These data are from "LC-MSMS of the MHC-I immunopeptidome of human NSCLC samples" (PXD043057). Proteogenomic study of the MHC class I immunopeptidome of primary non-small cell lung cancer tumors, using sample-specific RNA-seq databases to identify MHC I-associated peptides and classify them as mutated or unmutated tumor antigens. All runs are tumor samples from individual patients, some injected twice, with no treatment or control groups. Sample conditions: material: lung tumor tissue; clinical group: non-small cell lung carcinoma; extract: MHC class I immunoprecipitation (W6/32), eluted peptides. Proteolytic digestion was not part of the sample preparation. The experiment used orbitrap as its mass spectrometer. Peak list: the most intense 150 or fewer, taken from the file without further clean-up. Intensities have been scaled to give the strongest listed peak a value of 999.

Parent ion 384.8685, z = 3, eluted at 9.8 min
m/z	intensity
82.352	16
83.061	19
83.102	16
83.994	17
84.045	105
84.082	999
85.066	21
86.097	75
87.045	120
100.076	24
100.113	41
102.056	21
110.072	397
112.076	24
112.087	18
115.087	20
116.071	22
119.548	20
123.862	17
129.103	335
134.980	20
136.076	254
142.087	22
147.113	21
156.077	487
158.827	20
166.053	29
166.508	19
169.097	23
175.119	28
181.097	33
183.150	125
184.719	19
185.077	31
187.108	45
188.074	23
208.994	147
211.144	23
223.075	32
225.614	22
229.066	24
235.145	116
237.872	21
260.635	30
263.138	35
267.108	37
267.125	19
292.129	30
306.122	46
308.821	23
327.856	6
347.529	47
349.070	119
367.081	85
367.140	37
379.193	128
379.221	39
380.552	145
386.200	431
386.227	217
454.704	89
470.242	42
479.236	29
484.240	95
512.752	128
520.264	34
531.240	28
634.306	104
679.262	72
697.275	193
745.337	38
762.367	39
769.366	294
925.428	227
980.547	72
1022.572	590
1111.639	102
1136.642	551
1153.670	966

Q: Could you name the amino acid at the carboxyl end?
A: Histidine, symbol H.

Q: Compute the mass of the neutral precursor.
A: With 1.00728 as the proton mass, (m/z − 1.00728) × 3 = 1151.584 Da.

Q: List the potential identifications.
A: KVYQNHVQH
Est. probability: 99%

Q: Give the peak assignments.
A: 84.082: K-NH3 immonium | 156.077: y_1 | 110.072: H immonium | 136.076: Y immonium | 925.428: y_7 | 379.193: parent-NH3^3+ | 512.752: y_8^2+ | 84.045: Q-NH3 immonium | 634.306: y_5 | 454.704: y_7-NH3^2+ | 762.367: y_6 | 745.337: y_6-NH3 | 267.108: y_2-NH3 | 520.264: y_4 | 260.635: y_4^2+ | 479.236: int(QNHV) | 211.144: b_2-NH3

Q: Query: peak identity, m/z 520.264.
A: m/z 520.264, ion y_4, the last 4 residues (HVQH), charge 1+.